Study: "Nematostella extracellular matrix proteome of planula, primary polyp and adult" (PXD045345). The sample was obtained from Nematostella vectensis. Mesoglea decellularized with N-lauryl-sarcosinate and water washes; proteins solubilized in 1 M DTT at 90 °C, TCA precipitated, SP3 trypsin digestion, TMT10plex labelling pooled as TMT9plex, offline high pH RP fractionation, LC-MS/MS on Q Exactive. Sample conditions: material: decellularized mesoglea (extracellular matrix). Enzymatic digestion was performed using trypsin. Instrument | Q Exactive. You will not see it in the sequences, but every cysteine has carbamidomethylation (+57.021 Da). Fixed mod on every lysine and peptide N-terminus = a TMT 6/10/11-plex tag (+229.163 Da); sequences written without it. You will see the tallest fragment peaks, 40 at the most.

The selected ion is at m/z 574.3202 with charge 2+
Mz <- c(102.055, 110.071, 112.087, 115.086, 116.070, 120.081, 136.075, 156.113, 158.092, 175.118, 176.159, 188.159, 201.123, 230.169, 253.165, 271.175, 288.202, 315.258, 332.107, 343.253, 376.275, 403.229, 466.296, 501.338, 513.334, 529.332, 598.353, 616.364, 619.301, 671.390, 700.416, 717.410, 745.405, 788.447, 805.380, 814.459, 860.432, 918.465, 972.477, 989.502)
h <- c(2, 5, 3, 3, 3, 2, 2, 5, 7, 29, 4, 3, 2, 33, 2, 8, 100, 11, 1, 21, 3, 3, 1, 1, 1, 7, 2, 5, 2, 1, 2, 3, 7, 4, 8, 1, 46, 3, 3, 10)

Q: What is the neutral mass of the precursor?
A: (m/z − 1.00728) × 2 = 1146.626 Da.

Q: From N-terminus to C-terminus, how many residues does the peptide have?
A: 7 residues in total.

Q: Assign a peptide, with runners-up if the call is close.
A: IWSEDLR
P(correct): 99%
Runners-up: none

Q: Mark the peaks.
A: 175.118 is y1, 288.202 is y2, 403.229 is y3, 619.301 is y5, 805.380 is y6, 343.253 is b1, 529.332 is b2, 616.364 is b3, 745.405 is b4, 860.432 is b5, 158.092 is y1-17, 271.175 is y2-17, 598.353 is b3-18, 315.258 is a1, 501.338 is a2, 717.410 is a4, 332.107 is internal SED, 102.055 is E immonium, 112.087 is R-17 immonium, 230.169 is intact tag

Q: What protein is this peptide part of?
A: Dynein intermediate chain 3, ciliary (NEMVEDRAFT_v1g186877, A7S8B8), residues 386 to 392.

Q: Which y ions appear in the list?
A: y1, y2, y3, y5 and y6.

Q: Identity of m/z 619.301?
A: mz=619.301; ion=y5; description=the last 5 residues (SEDLR), charge 1+

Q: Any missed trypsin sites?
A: No.